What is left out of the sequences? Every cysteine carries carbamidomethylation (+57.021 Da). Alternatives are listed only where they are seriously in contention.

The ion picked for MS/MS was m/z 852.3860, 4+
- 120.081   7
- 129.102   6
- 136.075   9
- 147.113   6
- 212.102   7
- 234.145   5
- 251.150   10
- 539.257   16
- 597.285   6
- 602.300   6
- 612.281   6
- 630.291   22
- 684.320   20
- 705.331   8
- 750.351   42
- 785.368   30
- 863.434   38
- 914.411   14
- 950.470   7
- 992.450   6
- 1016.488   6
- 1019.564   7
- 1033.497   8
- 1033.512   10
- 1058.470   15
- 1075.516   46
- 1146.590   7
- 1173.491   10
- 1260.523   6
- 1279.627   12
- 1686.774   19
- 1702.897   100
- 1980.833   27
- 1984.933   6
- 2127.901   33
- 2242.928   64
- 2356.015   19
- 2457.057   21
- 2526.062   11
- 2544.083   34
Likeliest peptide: LHSSNPNLSTLDFGEEKNYSDGSETSSEFSK, probability 0.99
Modifications: none
Formula: C144H216N38O58
Precursor error: +0.8 ppm
Share of listed intensity explained: 67%
Cleavages seen: 18 of 30
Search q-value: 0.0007
Protein match: Oxysterol-binding protein-related protein 3 (OSBPL3, Q9H4L5)
Residues whose order the peaks leave open: L1-H2, S3-N5, P6-N7, G14-Y19, G22-S23, S27-F29
Peak labels: 147.113 y(1), 234.145 y(2), 597.285 y(5), 684.320 y(6), 785.368 y(7), 914.411 y(8), 1058.470 y(10), 1173.491 y(11), 1260.523 y(12), 1980.833 y(18), 2127.901 y(19), 2242.928 y(20), 2356.015 y(21), 2457.057 y(22), 2544.083 y(23), 251.150 b(2), 539.257 b(5), 750.351 b(7), 863.434 b(8), 950.470 b(9), 1279.627 b(12), 129.102 y(1)-18, 2526.062 y(23)-18, 1033.512 b(10)-18, 1146.590 b(11)-18, 212.102 int. NP, 120.081 immonium F, 136.075 immonium Y

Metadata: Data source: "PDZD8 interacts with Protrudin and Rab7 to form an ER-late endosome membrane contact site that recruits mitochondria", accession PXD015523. The biological material was derived from Homo sapiens. Protein cleavage by trypsin. Acquisition was done on Q Exactive Plus. Fragment m/z values are singly charged equivalents where a charge could be assigned, and as recorded otherwise.